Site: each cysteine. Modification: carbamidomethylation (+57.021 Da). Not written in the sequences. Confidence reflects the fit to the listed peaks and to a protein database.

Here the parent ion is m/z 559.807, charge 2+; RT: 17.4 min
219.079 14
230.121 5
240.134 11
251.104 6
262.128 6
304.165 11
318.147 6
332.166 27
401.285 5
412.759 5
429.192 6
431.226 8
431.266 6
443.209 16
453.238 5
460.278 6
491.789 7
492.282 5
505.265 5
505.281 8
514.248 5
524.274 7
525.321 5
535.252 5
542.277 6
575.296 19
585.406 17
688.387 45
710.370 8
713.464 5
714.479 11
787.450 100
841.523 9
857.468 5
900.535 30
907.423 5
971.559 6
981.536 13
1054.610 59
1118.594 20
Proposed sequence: M[Oxidation]AIVLDDVVK (confidence 99%)
Mods: oxidation on M1
Monoisotopic mass: 1117.6053 Da
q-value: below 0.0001
Protein: Multifunctional fusion protein (secD, B2UL50)
Residues: 250-259
Organism: Akkermansia muciniphila
Neutral mass: 1117.599 Da
Order taken from the database: D7-K10
Peak identities:
| m/z | ion |
|---|---|
| 219.079 | b2 |
| 304.165 | a3 |
| 332.166 | b3 |
| 431.226 | b4 |
| 443.209 | internal VLDD |
| 460.278 | y4 |
| 575.296 | y5 |
| 688.387 | y6 |
| 710.370 | b7-CH4SO |
| 787.450 | y7 |
| 900.535 | y8 |
| 971.559 | y9 |

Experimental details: Taxonomy: Akkermansia muciniphila ATCC BAA-835. Sample conditions: strain: ATCC BAA-835; treatment: monoculture; medium: BHI base medium; material: cell pellet; time: 24 h. For digestion, trypsin was used. MS instrument: timsTOF Pro.